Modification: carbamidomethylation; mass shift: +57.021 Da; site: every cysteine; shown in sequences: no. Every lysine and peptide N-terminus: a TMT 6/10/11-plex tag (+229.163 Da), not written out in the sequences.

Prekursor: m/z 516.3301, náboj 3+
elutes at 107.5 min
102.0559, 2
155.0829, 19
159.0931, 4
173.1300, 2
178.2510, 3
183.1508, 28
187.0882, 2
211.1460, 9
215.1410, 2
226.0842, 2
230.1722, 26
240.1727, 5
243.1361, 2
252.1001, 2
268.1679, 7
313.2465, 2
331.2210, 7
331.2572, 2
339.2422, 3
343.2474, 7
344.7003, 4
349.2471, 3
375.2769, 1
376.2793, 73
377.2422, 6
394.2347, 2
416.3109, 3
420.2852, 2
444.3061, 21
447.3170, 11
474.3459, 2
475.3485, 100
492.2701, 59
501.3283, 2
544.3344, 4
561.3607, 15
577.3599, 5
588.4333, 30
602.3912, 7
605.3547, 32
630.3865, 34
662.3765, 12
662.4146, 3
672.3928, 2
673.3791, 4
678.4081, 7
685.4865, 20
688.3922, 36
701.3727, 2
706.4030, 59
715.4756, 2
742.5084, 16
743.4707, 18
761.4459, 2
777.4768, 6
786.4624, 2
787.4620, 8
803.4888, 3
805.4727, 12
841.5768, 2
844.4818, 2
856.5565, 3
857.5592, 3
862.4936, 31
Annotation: [(376.28, "y(1) +K"), (475.35, "y(2) +V"), (588.43, "y(3) +I"), (685.49, "y(4) +P"), (343.25, "y(4) 2+"), (742.51, "y(5) +G"), (841.58, "y(6) +V"), (377.24, "b(1) +F"), (492.27, "b(2) +D"), (605.35, "b(3) +I"), (706.40, "b(4) +T"), (805.47, "b(5) +V"), (862.49, "b(6) +G"), (688.39, "b(4)-H2O"), (787.46, "b(5)-H2O"), (844.48, "b(6)-H2O"), (349.25, "a(1)"), (577.36, "a(3)"), (678.41, "a(4)"), (777.48, "a(5)"), (155.08, "internal GP"), (183.15, "internal PI-CO"), (211.15, "internal PI"), (215.14, "internal IT"), (268.17, "internal GPI"), (230.17, "whole tag")]
Call: FDITVGPIVK 0.99
Modifications: only the fixed ones | Elemental formula: C68[13C]8H125N13[15N]2O18 | Calculated mass: 1545.9536 Da | Precursor error: +9.6 ppm | Bond coverage: 9 of 9 | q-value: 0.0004 | From protein: FAD:protein FMN transferase (Dhaf_1504, B8FP31) | Location: 128-137 | Measured neutral mass: 1545.968 Da | Residues whose order the peaks leave open: none

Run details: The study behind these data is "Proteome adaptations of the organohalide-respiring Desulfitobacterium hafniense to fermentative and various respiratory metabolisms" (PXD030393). Derived from Desulfitobacterium hafniense DCB-2. Proteolysis was carried out with trypsin. Data were collected with HCD fragmentation on Orbitrap Fusion Lumos.